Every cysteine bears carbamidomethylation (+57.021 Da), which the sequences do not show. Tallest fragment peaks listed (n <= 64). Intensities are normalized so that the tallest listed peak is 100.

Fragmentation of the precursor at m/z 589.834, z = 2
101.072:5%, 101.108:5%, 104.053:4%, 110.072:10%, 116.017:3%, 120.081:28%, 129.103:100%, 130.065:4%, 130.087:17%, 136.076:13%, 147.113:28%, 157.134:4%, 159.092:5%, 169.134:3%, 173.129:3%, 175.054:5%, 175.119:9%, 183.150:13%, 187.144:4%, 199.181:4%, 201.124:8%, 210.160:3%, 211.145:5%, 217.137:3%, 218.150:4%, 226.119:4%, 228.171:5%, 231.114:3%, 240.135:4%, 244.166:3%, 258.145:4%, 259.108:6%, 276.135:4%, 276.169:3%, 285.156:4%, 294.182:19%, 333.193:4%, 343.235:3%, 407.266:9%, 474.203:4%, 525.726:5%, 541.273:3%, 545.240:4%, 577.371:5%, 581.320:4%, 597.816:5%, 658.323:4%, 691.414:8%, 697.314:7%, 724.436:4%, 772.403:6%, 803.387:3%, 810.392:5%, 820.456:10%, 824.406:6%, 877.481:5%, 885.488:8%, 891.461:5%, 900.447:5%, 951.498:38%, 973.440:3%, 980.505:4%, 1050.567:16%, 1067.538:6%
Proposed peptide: KVMENGLLFK
Assignment confidence: 0.99
Close rivals: -
Modified residues: none
Chemical formula: C54H91N13O14S
Bond coverage: 8 of 9
Organism: Homo sapiens
Observed mass: 1177.653 Da
Stretches of unproven order: G6-L7
Peak identities: 101.108: a1, 104.053: imm. M, 120.081: imm. F, 129.103: y1-H2O, 130.087: y1-NH3, 147.113: y1, 210.160: b2-H2O, 211.145: b2-NH3, 228.171: b2, 231.114: VM internal, 276.169: y2-H2O, 285.156: NGL internal, 294.182: y2, 407.266: y3, 474.203: VMEN internal, 577.371: y5, 581.320: prec-NH3++, 691.414: y6, 772.403: b7, 820.456: y7, 885.488: b8, 951.498: y8, 1050.567: y9

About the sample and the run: Organism(s): Homo sapiens. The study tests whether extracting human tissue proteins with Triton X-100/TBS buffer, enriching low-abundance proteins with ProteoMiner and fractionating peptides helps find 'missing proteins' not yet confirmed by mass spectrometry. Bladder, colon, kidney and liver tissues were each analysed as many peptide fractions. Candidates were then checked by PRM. Experimental condition: material: bladder tissue; method: LC-MS/MS, Q Exactive HF. Frag. method: HCD.